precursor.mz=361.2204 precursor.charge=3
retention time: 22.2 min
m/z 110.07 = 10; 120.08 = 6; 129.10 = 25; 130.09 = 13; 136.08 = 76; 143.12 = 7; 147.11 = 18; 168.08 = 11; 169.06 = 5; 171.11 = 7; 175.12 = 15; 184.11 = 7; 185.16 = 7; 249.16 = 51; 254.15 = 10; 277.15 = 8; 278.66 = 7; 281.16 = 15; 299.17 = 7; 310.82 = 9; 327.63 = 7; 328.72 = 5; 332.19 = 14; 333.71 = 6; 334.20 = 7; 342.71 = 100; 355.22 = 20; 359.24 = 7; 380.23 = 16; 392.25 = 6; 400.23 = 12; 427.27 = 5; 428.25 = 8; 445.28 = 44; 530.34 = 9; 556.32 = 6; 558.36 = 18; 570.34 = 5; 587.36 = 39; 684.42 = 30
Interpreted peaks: y6 2+ 342.71; y5 587.36; y6 684.42; y1-H2O 129.10; parent-H2O 3+ 355.22; y1 147.11; b4-H2O 380.23; b3-H2O 281.16; y1-NH3 130.09; b2-H2O 168.08; internal-VPG 254.15; y4 530.34; b3 299.17; internal-GI-CO 143.12; internal-GI 171.11; y6-NH3 2+ 334.20; y7 2+ 392.25; y5-NH3 570.34; b2-NH3 169.06
Sequence: QGIVPGNRLK
Certainty: confident, 99%
Modifications: none
Elemental formula: C47H84N16O13
Share of listed intensity explained: 52%
Cleavages seen: 5 of 9
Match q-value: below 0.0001
Order not shown by the fragments: Q1-I3, N7-L9

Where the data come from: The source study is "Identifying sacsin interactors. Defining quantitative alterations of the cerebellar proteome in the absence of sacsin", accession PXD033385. Species in the dataset: Homo sapiens and Mus musculus. Proteins were digested with trypsin. MS2 fragmentation method: HCD.